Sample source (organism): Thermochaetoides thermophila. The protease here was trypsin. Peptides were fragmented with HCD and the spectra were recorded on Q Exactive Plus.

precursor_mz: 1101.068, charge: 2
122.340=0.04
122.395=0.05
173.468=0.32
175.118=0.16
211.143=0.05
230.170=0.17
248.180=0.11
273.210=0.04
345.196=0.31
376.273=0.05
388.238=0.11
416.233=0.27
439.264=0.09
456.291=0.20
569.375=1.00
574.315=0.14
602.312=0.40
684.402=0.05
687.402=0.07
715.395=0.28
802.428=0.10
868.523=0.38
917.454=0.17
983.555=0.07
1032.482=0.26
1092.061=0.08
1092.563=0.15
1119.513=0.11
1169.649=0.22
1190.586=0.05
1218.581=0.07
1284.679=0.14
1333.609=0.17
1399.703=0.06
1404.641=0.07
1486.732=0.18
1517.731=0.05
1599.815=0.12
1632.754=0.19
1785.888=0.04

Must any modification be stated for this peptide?
Yes. Modification(s): a TMT 6/10/11-plex tag on the N-terminus.

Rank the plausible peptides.
[TMT6plex]-DAWLSDDSVDALDLPLAR
P(correct): 0.99
Not ruled out: none in contention

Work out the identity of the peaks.
175.118,y1
211.143,int(LP)
230.170,whole tag
345.196,b1
388.238,a2
416.233,b2
439.264,y4-NH3
456.291,y4
569.375,y5
574.315,a3
602.312,b3
684.402,y6
687.402,a4
715.395,b4
802.428,b5
868.523,y8
917.454,b6
983.555,y9
1032.482,b7
1092.061,precursor-H2O^2
1092.563,precursor-H2O^2 M+1
1119.513,b8
1169.649,y11
1190.586,a9
1218.581,b9
1284.679,y12
1333.609,b10
1399.703,y13
1404.641,b11
1486.732,y14
1517.731,b12
1599.815,y15
1632.754,b13
1785.888,y16

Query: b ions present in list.
b1, b2, b3, b4, b5, b6, b7, b8, b9, b10, b11, b12 and b13.

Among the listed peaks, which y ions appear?
y1, y4, y5, y6, y8, y9, y11, y12, y13, y14, y15 and y16.